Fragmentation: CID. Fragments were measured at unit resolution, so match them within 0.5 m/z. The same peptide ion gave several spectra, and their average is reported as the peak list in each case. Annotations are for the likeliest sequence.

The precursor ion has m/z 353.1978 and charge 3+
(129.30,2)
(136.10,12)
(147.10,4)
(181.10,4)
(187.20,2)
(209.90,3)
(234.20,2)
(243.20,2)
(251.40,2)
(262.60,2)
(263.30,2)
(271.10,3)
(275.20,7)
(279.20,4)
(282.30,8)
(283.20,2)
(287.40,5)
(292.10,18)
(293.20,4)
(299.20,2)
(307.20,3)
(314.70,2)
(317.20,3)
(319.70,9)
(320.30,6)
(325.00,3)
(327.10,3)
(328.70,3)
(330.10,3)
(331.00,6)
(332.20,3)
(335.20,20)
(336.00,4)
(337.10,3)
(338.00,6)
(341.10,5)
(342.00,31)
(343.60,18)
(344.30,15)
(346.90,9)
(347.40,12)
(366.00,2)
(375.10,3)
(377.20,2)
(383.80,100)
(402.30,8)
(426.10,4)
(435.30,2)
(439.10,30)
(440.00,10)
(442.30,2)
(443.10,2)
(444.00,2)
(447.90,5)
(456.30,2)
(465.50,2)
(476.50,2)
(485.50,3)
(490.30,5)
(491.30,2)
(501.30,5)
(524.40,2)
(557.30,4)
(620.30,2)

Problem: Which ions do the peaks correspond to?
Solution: 147.10 is y1 +K, 501.30 is y5, 383.80 is y8^2 +AGH, 292.10 is b2 +YQ, 557.30 is b5 +AGH, 335.20 is a3, 319.70 is y6^2 or b6-18^2, 347.40 is precursor-18^3, 136.10 is immonium Y

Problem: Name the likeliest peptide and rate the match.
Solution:
1) YQAGHVAALK, 99%